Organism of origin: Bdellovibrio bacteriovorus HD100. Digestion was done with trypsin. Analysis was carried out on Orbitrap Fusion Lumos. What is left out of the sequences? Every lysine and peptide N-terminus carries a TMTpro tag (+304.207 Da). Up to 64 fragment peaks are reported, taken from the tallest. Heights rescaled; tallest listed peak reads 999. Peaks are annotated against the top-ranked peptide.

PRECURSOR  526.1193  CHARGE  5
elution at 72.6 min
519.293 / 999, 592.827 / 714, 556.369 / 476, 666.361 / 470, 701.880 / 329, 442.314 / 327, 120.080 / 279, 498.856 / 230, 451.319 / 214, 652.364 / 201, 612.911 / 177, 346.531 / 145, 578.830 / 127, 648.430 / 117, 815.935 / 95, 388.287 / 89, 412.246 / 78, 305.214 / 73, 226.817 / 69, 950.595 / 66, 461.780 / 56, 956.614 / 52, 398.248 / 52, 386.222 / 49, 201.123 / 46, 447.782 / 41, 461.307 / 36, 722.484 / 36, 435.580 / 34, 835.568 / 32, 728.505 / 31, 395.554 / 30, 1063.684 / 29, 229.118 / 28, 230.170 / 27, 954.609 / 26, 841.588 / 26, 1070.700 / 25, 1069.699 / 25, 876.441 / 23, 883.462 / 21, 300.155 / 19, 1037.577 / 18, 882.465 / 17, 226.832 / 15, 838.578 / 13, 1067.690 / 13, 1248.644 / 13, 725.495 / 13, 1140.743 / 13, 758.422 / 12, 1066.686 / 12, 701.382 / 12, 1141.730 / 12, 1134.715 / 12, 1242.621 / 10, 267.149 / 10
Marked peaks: 451.319 is y1; 442.314 is y2++; 498.856 is y3++; 556.369 is y4++; 612.911 is y5++; 648.430 is y6++; 412.246 is b4++; 461.780 is b5++; 1037.577 is b6; 519.293 is b6++; 346.531 is b6+++; 592.827 is b7++; 395.554 is b7+++; 666.361 is b8++; 701.880 is b9++; 758.422 is b10++; 815.935 is b11++; 201.123 is internal-LD-CO; 229.118 is internal-LD; 300.155 is internal-ALD; 120.080 is imm(F); 305.214 is tag ion
Sequence: RPQHVDFFALDLKK (99%)
Formula: C104[13C]21H199N25[15N]6O29 | Monoisotopic mass: 2625.5577 Da | Explained intensity: 79% | Source protein: Large ribosomal subunit protein bL25 (rplY, Q6MJR4) | Residues: 88-101 | Species: Bdellovibrio bacteriovorus | Measured neutral mass: 2625.560 Da